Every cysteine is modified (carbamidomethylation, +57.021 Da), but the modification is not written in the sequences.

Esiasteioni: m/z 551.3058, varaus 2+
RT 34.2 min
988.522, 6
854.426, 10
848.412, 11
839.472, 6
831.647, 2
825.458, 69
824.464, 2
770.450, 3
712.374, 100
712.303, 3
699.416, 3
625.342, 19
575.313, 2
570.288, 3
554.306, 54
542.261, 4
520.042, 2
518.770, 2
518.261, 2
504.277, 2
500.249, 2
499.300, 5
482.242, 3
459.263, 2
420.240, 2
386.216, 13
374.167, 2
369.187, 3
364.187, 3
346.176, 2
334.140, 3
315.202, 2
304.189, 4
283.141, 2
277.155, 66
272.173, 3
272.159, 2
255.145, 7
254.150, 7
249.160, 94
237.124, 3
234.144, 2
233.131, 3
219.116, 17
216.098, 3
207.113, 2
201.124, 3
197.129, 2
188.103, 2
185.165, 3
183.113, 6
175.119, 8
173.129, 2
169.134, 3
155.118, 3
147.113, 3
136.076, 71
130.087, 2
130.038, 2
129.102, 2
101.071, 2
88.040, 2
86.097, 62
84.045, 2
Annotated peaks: [(712.374, "y7+"), (249.160, "a2+"), (136.076, "imm Y"), (825.458, "y8+"), (277.155, "b2+"), (86.097, "imm L/I"), (554.306, "y5+"), (625.342, "y6+"), (175.119, "y1+"), (255.145, "y2-NH3+"), (254.150, "internal ISA-H2O"), (988.522, "y9+"), (183.113, "internal IS-H2O"), (201.124, "internal IS"), (272.173, "y2+"), (364.187, "internal YIS"), (272.159, "internal ISA"), (346.176, "internal YIS-H2O"), (459.263, "b4-H2O+"), (283.141, "internal APN"), (173.129, "internal IS-CO")]
Candidates: {"LYISAPNAPR": "strong", "LYISAPANPR": "very weak"}
Two adjacent residues could be the other way round.
PTMs: none
Formula: C50H80N14O14
Cleavages seen: 7 of 9
Protein: Isoleucine--tRNA ligase (ileS, P73505)
Position in protein: 753-762
Protein's organism: Synechocystis sp.
Precursor neutral mass: 1100.597 Da
Residues the ladder does not order: P6-A8

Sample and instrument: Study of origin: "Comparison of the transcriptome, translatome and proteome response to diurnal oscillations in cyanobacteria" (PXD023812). The analysed material came from Synechocystis sp. PCC 6803 substr. GT-I. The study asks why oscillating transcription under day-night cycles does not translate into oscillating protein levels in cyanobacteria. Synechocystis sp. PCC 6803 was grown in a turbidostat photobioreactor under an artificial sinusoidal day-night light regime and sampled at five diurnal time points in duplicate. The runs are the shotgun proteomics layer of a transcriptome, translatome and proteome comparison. Conditions of this sample: strain: PCC 6803 substrain GT-I; material: cells; medium: BG-11; setting: turbidostat photobioreactor, artificial day-night light regime, 7% CO2. The digestion used trypsin. Instrument: Q Exactive HF, HCD.